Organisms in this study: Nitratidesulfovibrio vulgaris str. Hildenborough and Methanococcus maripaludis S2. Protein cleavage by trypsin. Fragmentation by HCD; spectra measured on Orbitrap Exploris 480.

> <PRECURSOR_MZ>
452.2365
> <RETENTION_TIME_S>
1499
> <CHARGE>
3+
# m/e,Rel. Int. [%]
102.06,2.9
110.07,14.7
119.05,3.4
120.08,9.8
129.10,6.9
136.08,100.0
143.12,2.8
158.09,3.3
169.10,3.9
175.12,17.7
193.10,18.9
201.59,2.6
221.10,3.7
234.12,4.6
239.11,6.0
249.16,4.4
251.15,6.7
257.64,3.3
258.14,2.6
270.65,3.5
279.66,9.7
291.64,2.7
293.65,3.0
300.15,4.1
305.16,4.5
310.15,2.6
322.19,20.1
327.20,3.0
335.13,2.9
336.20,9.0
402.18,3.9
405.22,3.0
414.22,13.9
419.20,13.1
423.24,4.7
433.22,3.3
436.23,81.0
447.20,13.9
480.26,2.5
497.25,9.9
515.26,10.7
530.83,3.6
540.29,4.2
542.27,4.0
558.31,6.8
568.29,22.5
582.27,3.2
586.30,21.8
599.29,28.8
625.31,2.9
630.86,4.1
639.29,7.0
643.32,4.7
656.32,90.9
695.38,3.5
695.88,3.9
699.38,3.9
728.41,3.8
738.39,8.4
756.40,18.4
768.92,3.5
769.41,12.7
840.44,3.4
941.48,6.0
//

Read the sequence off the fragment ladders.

Taking the precursor at m/z 452.2365 with its charge of 3+, we get a neutral mass of 1353.688 Da.

The y series is read from the C-terminus and starts from water plus a proton (19.018):
y1 175.12: +156.10 = R
y2 322.19: +147.07 = F
y3 436.23: +114.04 = N
y4 599.29: +163.06 = Y
y5 656.32: +57.03 = G
y6 769.41: +113.09 = L/I
y7 840.44: +71.03 = A
y8 941.48: +101.04 = T
Step from the last y ion to MH+: 413.21 = a gap of unknown composition

From the N-terminus, the b series, with one proton (1.007) as its origin:
b? 414.22: +413.21 = a gap of unknown composition
b? 515.26: +101.04 = T
b? 586.30: +71.04 = A
b? 699.38: +113.08 = L/I
b? 756.40: +57.02 = G

These singly charged ions give only part of the sequence: <413.21>TALGYNFR. I and L are not distinguished.

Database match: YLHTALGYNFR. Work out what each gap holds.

413.21 Da is YLH, whose residues add up to 413.206.
Calculated mass 1353.683 Da; observed 1353.688 Da.

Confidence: confident
Assigned peaks: 110.07 imm. H | 120.08 imm. F | 136.08 imm. Y | 158.09 y1-NH3 | 175.12 y1 | 239.11 HT internal | 249.16 a2 | 251.15 LH internal | 258.14 b4++ | 291.64 y4-NH3++ | 293.65 b5++ | 300.15 y4++ | 305.16 y2-NH3 | 310.15 HTA internal | 322.19 y2 | 335.13 GYN internal | 414.22 b3 | 419.20 y3-NH3 | 423.24 LHTA internal | 436.23 y3 | 497.25 b4-H2O | 515.26 b4 | 558.31 a5 | 568.29 b5-H2O | 582.27 y4-NH3 | 586.30 b5 | 599.29 y4 | 639.29 y5-NH3 | 656.32 y5 | 699.38 b6 | 728.41 a7 | 738.39 b7-H2O | 756.40 b7 | 769.41 y6 | 840.44 y7 | 941.48 y8